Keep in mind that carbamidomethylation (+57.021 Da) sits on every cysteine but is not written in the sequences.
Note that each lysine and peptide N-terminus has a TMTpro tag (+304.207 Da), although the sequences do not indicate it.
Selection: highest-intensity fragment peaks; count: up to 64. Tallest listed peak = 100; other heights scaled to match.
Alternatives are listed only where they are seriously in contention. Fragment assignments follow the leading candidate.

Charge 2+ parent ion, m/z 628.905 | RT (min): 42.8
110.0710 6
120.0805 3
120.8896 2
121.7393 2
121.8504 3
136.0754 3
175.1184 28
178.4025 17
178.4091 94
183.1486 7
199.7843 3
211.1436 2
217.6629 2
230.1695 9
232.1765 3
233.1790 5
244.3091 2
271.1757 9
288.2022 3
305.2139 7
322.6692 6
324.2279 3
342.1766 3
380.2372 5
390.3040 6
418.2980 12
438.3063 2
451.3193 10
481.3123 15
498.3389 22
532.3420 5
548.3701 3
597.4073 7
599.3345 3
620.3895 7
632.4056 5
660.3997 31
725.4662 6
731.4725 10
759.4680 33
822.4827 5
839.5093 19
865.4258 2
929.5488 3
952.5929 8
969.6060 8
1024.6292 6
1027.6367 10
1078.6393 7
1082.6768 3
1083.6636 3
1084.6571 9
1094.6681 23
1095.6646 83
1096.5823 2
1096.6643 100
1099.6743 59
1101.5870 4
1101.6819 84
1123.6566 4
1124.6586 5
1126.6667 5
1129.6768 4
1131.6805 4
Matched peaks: 759.4680 b4, 660.3997 b3, 175.1184 y1, 498.3389 y4, 839.5093 y7, 481.3123 y4-17, 418.2980 b1, 731.4725 a4, 271.1757 y2-17, 969.6060 b6, 597.4073 y5, 620.3895 p-17(2+), 305.2139 intact tag, 725.4662 y6, 390.3040 a1, 532.3420 b2, 632.4056 a3, 822.4827 y7-17, 324.2279 internal PIL, 342.1766 internal NQV, 288.2022 y2
Sequence: LNQVPILR [very strong]
Modified residues: only the fixed ones
Molecular formula: C51[13C]7H102N14[15N]2O14
Calculated monoisotopic mass: 1255.7937 Da
Bond coverage: 6 of 7
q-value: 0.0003
Source protein: Transcription factor TFIIIB component B'' homolog (BDP1, A6H8Y1)
Residues: 801-808
Observed mass: 1255.795 Da

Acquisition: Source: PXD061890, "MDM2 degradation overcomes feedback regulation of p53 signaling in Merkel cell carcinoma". Taxonomy: Homo sapiens. enzyme=trypsin. Precursors were fragmented using HCD; instrument: Orbitrap Fusion Lumos.